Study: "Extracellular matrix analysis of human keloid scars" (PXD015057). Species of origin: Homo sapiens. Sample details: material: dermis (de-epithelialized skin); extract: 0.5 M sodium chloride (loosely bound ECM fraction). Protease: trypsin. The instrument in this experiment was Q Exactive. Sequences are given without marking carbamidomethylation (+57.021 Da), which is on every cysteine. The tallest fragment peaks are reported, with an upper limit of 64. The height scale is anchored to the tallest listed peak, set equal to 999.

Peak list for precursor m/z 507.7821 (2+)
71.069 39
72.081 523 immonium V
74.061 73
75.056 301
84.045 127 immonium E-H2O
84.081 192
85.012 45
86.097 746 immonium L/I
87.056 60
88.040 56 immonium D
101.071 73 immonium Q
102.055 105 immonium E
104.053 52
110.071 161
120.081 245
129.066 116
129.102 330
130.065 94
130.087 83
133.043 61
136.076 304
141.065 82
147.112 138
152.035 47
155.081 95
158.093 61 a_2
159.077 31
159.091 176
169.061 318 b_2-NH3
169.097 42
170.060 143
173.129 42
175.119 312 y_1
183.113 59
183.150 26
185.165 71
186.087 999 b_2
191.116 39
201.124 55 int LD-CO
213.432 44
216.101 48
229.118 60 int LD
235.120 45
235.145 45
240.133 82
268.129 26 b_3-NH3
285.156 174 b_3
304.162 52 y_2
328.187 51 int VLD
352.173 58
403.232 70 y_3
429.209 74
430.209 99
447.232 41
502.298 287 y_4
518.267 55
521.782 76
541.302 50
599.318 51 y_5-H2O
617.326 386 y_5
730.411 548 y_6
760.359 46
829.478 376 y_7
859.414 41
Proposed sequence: GQVLDVVER
Match confidence: very strong
Mods: none | Formula: C43H75N13O15 | Monoisotopic mass: 1013.5506 Da | Matched intensity: 58% | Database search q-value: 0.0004 | Taxon: Homo sapiens